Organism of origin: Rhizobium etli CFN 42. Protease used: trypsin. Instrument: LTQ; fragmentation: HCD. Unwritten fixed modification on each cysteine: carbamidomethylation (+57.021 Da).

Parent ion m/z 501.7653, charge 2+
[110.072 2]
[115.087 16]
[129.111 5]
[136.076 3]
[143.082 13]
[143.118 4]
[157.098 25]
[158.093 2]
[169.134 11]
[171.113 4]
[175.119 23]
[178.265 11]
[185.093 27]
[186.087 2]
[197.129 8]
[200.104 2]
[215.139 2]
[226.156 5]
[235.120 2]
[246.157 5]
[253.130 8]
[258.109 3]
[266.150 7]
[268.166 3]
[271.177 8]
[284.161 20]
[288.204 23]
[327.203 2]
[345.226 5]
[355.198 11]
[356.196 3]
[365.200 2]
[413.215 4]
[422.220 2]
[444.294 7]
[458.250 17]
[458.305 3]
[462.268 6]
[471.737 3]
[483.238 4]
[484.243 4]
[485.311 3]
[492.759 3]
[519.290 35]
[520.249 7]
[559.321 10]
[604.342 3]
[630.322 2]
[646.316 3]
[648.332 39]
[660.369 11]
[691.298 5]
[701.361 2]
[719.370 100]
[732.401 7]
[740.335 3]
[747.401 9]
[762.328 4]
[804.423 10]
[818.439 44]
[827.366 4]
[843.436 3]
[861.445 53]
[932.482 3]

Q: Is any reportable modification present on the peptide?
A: No, none to report.

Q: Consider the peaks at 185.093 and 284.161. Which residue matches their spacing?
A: The peaks are 99.068 apart, matching valine (V) with residue mass 99.068.

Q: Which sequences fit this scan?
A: SPVAEGSTVR (confident)

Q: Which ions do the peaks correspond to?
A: y1+ = 175.119; y4+ = 462.268; y5+ = 519.290; y6+ = 648.332; y7+ = 719.370; y8+ = 818.439; y9++ = 458.250; b2+ = 185.093; b3+ = 284.161; b4+ = 355.198; b5+ = 484.243; y1-NH3+ = 158.093; y6-H2O+ = 630.322; y7-H2O+ = 701.361; b3-H2O+ = 266.150; a2+ = 157.098; a4+ = 327.203; precursor-H2O++ = 492.759; int VA-CO = 143.118; int PV-CO = 169.134; int VA = 171.113; int PV = 197.129; int AEG = 258.109; int PVA = 268.166

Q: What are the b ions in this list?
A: b2, b3, b4 and b5.

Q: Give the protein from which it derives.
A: Luciferase-like monooxygenase (RHE_CH03476, Q2K4K4), residues 10 to 19.

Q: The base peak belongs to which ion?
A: m/z 719.370 represents y7+, namely the last 7 residues (AEGSTVR), charge 1+.

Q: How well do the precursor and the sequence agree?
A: The calculated m/z comes out at 501.7644, for an error of +1.9 ppm.